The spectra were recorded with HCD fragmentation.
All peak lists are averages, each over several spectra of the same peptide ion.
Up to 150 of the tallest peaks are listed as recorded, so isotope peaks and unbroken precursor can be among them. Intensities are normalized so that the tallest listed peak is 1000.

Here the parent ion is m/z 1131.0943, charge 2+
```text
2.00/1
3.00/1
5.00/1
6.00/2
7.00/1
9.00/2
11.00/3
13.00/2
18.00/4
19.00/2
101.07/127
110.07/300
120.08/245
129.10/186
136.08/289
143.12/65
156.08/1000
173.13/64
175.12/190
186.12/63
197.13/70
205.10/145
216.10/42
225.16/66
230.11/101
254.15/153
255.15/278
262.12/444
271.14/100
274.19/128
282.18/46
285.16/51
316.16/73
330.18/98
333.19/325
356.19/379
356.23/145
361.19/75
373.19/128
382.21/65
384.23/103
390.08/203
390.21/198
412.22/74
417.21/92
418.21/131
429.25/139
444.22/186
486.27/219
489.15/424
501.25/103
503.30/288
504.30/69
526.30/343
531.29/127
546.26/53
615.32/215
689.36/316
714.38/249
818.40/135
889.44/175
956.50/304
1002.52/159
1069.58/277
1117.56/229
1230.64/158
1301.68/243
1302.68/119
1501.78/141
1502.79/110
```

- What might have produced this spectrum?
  {"FGGVGLTQSLALDLAEYGITVH": 0.99}

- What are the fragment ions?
  101.07 imm(Q), 110.07 imm(H), 120.08 imm(F), 136.08 imm(Y), 156.08 y1, 205.10 b2, 216.10 int(QS), 230.11 int(TQ), 255.15 y2, 262.12 b3, 271.14 int(GGVG), 333.19 a4, 356.19 y3, 361.19 b4, 390.21 a5, 418.21 b5, 503.30 a6, 504.30 a6 iso1, 526.30 y5, 531.29 b6, 689.36 y6, 818.40 y7, 889.44 y8, 1002.52 y9, 1117.56 y10, 1230.64 y11, 1301.68 y12, 1302.68 y12 iso1, 1501.78 y14, 1502.79 y14 iso1

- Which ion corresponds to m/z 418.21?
  m/z 418.21 is labelled b5, which refers to the first 5 residues (FGGVG), charge 1+.

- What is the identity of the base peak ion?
  m/z 156.08 is y1: the last residue (H), charge 1+.

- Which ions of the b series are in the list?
  b2, b3, b4, b5 and b6.

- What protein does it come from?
  Sorbitol-6-phosphate 2-dehydrogenase (srlD, P05707), residues 159 to 180.